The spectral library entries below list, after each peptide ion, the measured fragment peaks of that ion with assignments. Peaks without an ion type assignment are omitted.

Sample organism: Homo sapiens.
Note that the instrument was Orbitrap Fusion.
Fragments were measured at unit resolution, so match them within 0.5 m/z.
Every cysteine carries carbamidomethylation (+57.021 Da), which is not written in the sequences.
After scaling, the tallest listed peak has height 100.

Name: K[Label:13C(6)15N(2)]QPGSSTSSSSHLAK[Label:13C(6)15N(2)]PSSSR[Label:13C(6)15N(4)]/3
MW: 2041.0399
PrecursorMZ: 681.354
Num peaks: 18
185.0 10 y1
247.1 23 b2-18
248.1 40 b2-17
265.1 12 b2
484.2 12 y14^3+
543.2 36 y5
593.5 18 y18^3+
674.8 10 y13^2+
750.3 16 y7 or b15^2+
759.8 6 y15-18^2+
812.4 5 y16^2+
841.3 10 y17^2+
863.4 10 y8
880.5 33 y18-18^2+
889.3 100 y18^2+
1000.5 10 y9
1261.6 9 y12
1348.8 5 y13
Confidence: 0.99

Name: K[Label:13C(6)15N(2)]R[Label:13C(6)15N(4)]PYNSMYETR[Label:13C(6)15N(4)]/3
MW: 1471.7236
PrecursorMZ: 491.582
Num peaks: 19
136.1 36 imm. Y
185.1 23 y1
268.2 19 y2-18
286.1 56 y2
397.2 13 y3-18
415.2 34 y3
545.3 9 b4-18
546.3 23 b4-17
560.2 9 y4-18
563.3 9 b4
578.3 100 y4
579.3 28 y4 isotope
677.3 11 b5
709.3 23 y5
710.4 9 y5 isotope
746.4 16 b6-18
747.4 10 b6-18 isotope
764.4 10 b6
796.3 18 y6
Confidence: 0.99

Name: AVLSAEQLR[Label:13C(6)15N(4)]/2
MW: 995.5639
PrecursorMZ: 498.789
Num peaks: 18
143.1 100 a2
167.0 11 y1-18
171.0 47 b2
185.1 35 y1
284.2 8 b3
371.2 7 b4
408.2 6 y3-18
426.2 19 y3
543.3 12 a6
555.3 21 y4
626.3 35 y5
627.3 13 y5 isotope
695.4 8 y6-18
713.4 100 y6
714.3 41 y6 isotope
808.4 14 y7-18
826.4 76 y7
827.4 38 y7 isotope
Confidence: 0.99